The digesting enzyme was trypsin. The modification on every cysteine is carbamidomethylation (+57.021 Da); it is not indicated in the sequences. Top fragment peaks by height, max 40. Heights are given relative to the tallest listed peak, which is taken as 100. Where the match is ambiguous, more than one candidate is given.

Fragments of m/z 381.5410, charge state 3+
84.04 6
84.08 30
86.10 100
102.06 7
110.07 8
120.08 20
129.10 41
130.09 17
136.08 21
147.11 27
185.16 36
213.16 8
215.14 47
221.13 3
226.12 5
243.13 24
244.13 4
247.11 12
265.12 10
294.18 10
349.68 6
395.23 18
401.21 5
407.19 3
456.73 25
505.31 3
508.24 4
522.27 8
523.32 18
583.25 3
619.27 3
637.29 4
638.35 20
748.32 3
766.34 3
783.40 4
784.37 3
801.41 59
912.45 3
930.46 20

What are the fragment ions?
{"Imm-E-H2O": 84.04, "Imm-K-NH3": 84.08, "Imm-L/I": 86.10, "Imm-E": 102.06, "Imm-F": 120.08, "y1-H2O": 129.10, "y1-NH3": 130.09, "Imm-Y": 136.08, "y1": 147.11, "a2": 185.16, "b2": 213.16, "internal LE-CO": 215.14, "internal LE": 243.13, "internal DK": 244.13, "y2": 294.18, "y3": 395.23, "y6(2+)": 401.21, "internal YDK": 407.19, "y7-H2O(2+)": 456.73, "y4-H2O": 505.31, "internal YDKT": 508.24, "y8(2+)": 522.27, "y4": 523.32, "y5": 638.35, "y6-H2O": 783.40, "y6": 801.41, "y7-H2O": 912.45, "y7": 930.46}

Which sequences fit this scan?
VLEYDKTFK
ID confidence: 0.99

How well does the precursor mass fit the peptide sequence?
theoretical_mz=381.5413; error=-0.7 ppm.

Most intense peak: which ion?
m/z 86.10: Imm-L/I, the immonium ion of leucine or isoleucine.